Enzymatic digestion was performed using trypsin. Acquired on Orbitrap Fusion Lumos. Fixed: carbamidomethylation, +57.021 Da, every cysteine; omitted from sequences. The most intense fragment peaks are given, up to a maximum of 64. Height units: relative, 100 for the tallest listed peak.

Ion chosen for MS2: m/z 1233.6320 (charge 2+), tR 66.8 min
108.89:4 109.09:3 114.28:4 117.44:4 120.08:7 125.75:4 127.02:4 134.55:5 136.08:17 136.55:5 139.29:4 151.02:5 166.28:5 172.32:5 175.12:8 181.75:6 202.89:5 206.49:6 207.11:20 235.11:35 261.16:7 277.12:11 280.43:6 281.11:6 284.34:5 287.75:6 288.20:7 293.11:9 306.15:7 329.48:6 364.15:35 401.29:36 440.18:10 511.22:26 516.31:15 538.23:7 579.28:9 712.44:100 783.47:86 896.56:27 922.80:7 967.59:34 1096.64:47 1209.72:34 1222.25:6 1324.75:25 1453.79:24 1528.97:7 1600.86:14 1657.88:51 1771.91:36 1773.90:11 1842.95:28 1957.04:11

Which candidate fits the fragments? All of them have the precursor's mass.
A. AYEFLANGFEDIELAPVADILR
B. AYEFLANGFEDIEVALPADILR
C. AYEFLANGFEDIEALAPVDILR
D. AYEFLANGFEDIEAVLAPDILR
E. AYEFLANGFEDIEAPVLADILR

C

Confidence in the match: 0.99
Peaks accounted for: 175.12: y1 | 288.20: y2 | 401.29: y3 | 516.31: y4 | 712.44: y6 | 783.47: y7 | 896.56: y8 | 967.59: y9 | 1096.64: y10 | 1209.72: y11 | 1324.75: y12 | 1453.79: y13 | 1600.86: y14 | 1657.88: y15 | 1771.91: y16 | 1842.95: y17 | 235.11: b2 | 364.15: b3 | 511.22: b4 | 207.11: a2 | 261.16: internal-FL | 277.12: internal-EF | 293.11: internal-YE | 440.18: internal-YEF | 120.08: imm(F) | 136.08: imm(Y)